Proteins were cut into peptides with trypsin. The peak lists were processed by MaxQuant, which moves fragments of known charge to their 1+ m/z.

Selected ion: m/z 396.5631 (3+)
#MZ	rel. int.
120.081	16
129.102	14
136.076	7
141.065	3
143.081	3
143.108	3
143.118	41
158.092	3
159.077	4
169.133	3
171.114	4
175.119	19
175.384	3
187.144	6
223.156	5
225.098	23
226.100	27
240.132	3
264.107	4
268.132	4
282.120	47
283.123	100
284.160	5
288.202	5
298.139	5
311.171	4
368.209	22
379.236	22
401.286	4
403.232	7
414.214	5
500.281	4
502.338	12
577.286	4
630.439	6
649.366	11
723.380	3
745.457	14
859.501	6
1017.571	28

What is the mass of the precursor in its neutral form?
A neutral mass of 1186.667 Da follows from (m/z − 1.00728) × 3.

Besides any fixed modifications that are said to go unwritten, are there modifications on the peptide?
No, there is none to report.

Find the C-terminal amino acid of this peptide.
Residue: arginine (R).

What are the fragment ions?
y1 +R at 175.119, y2 +I at 288.202, y3 +L at 401.286, y4 +T at 502.338, y5 +K at 630.439, y6 +D at 745.457, y7 +N at 859.501, y9 +GT at 1017.571, b2 +GL at 171.114, y1-NH3 at 158.092, y9-H2O²⁺ at 500.281, b4-H2O at 311.171, a2 at 143.118

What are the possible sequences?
{"GLGTNDKTLIR": "near certain, 99%"}